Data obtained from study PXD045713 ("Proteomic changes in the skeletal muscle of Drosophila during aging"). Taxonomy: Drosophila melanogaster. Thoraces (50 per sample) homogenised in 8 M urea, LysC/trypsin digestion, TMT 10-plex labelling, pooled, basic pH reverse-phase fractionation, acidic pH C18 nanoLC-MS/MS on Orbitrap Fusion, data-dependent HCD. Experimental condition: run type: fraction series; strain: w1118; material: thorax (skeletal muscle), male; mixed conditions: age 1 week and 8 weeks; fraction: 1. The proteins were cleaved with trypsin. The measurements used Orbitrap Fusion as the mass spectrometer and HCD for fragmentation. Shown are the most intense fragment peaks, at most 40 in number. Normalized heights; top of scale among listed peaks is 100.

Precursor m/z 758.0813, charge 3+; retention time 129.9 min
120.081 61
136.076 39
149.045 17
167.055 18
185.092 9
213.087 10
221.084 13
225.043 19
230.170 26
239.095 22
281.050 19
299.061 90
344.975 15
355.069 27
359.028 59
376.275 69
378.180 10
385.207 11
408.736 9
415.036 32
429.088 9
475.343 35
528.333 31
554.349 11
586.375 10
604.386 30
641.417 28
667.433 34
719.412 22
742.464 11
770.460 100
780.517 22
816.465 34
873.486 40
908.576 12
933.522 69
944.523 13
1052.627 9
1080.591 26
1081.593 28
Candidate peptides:
1. (+229.16)-GLQLEYFFTAGPDEVK(+229.16)	firm
PTMs: a TMT 6/10/11-plex tag on the N-terminus and a TMT 6/10/11-plex tag on K16 | Elemental formula: C101[13C]8H164N20[15N]2O30 | Monoisotopic mass: 2271.2193 Da | Precursor error: +1.2 ppm | Explained intensity: 61% | Cleavages seen: 12 of 15 | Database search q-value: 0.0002 | Residues whose order the peaks leave open: G1-Q3, F8-T9
Fragment annotation:
- imm F, 120.081
- imm Y, 136.076
- PD-CO internal, 185.092
- PD internal, 213.087
- tag ion, 230.170
- y1, 376.275
- y5(2+), 408.736
- y2, 475.343
- b3, 528.333
- y3-H2O, 586.375
- y3, 604.386
- b4, 641.417
- y4, 719.412
- a5, 742.464
- b5, 770.460
- y5, 816.465
- y6, 873.486
- b6, 933.522
- y7, 944.523
- b7, 1080.591
- b7 isotope, 1081.593